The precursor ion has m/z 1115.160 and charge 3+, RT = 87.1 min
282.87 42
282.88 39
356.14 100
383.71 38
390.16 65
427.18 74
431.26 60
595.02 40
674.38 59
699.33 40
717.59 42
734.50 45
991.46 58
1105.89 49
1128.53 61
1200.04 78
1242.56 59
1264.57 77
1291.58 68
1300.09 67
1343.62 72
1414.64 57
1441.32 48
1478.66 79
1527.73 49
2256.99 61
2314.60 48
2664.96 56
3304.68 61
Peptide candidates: {"SSQSPEEAEAAAEAEEAELATNHSDDSGVGVQK": "very likely"}
Mods: none
Molecular formula: C134H211N39O61
Calculated monoisotopic mass: 3342.4608 Da
Intensity explained: 65%
Protein match: Bridging integrator 2b (bin2b, A0A671V3D0)
Neutral mass: 3342.458 Da
Matched peaks:
internal PEE	356.14
y24^2	1200.04
y25^2	1264.57
internal PEEA	427.18
y13	1343.62
y26-17^2	1291.58
y26^2	1300.09
b4	390.16
y11	1128.53
y22	2256.99
y4	431.26
y7	674.38
y12	1242.56
y10	991.46
y14	1414.64
y15	1527.73
y14-17^2	699.33

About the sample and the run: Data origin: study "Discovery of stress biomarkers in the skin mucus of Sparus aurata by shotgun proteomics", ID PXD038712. organism=Sparus aurata. Conditions of this sample: material: skin mucus; treatment: hypoxia. Peptides were generated by digestion with trypsin. Mass spectrometer: Q Exactive.